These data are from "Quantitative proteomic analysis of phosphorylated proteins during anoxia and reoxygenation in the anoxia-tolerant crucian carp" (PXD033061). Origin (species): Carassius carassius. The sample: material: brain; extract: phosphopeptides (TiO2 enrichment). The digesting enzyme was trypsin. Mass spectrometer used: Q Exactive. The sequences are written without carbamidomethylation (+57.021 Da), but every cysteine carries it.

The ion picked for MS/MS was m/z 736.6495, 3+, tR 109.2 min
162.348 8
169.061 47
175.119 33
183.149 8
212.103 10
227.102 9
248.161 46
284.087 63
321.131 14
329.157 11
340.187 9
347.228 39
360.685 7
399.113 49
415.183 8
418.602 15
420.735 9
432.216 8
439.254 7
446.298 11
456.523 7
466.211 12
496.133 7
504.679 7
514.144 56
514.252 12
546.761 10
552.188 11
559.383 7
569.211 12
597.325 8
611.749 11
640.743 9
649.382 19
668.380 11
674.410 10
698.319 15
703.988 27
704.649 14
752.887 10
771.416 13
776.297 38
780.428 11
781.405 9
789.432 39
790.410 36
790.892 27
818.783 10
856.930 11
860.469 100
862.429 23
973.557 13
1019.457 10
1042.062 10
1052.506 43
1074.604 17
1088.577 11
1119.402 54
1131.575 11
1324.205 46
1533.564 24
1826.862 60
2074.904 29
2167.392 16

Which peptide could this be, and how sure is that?
  [Acetyl]-S[Phospho]GDDDQQEHTIADDLVVTK, 99%

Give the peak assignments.
- 169.061: b2-H3PO4
- 248.161: y2
- 284.087: b3-H3PO4
- 347.228: y3
- 399.113: b4-H3PO4
- 415.183: int(IADD)
- 446.298: y4
- 514.144: b5-H3PO4
- 559.383: y5
- 569.211: b10-H3PO4(2+)
- 597.325: y11-H2O(2+)
- 674.410: y6
- 703.988: p-H3PO4(3+)
- 771.416: y7-H2O
- 776.297: b14-H3PO4(2+)
- 789.432: y7
- 790.410: y14-NH3(2+)
- 860.469: y8
- 973.557: y9
- 1074.604: y10
- 1826.862: y16

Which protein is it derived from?
Proliferation-associated protein 2G4-like (LOC113068945, A0A6P6MNQ2, Carassius auratus), residues 2 to 20.

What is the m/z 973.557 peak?
That peak, m/z 973.557, is y9: the last 9 residues (IADDLVVTK), charge 1+.